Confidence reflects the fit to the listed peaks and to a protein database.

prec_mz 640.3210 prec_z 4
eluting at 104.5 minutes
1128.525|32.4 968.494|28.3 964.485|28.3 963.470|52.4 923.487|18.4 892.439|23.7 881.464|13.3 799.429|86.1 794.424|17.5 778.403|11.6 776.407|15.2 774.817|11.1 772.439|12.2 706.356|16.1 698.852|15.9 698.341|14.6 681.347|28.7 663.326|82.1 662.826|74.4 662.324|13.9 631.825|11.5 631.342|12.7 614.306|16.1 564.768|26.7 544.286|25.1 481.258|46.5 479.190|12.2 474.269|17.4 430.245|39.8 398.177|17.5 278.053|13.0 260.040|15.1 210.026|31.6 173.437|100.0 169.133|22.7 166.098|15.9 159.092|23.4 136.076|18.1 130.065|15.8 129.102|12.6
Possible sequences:
1. KVWYEWAVTAPVC[Carbamidomethyl]SSIHNPTGR: almost certain
Modified residues: carbamidomethylation on C13
Chemical formula: C116H172N32O32S
Calculated mass: 2557.2536 Da
Mass error: +0.5 ppm
Matched peaks: 430.245 = y4, 544.286 = y5, 681.347 = y6, 794.424 = y7, 881.464 = y8, 968.494 = y9, 1128.525 = y10, 564.768 = y10²⁺, 614.306 = y11²⁺, 662.826 = y12²⁺, 698.341 = y13²⁺, 706.356 = b5, 892.439 = b6, 963.470 = b7, 663.326 = y6-H2O, 776.407 = y7-H2O, 479.190 = int(WYE), 136.076 = Imm-Y, 159.092 = Imm-W

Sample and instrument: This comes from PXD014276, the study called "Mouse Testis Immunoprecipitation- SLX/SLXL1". Biological source: Mus musculus. Sample conditions: material: testis lysate; treatment: SLX/SLXL1 antibody immunoprecipitation. The digesting enzyme was trypsin. MS2 fragmentation method: HCD.